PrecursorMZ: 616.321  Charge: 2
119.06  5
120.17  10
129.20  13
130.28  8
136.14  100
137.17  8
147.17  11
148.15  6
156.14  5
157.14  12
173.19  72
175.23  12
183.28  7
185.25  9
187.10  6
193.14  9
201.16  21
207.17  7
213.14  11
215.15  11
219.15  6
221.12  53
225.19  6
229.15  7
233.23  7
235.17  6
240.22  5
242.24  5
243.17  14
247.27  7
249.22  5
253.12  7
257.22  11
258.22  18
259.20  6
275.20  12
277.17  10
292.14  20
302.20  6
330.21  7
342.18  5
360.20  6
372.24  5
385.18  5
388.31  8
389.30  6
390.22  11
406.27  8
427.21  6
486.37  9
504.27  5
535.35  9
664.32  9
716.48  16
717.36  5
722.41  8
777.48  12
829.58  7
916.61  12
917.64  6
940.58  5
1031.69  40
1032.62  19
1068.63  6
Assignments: [(120.17, "imm. F"), (129.20, "y1-H2O"), (147.17, "y1"), (193.14, "a2"), (221.12, "b2"), (257.22, "y2-H2O"), (258.22, "y2-NH3"), (275.20, "y2"), (292.14, "b3"), (388.31, "y3"), (427.21, "a4"), (535.35, "y4"), (664.32, "y5"), (777.48, "y6"), (940.58, "y7"), (1068.63, "y9")]
Interpretation: YGAYLEFIQK [high, 99%]
Modified residues: none
Calculated monoisotopic mass: 1230.6285 Da
Bond coverage: 9 of 9
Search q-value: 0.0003
Taxon: Apis mellifera

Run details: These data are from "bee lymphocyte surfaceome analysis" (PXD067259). Organism of origin: Apis mellifera. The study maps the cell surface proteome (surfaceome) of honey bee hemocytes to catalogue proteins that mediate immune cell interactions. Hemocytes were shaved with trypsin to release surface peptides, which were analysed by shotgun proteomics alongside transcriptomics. Recorded for this sample: material: hemocytes; extract: cell-surface tryptic shaving peptides. Proteolytic enzyme: trypsin. Data were collected with HCD fragmentation on Orbitrap Exploris 240. Fragments were measured at unit resolution, so match them within 0.5 m/z.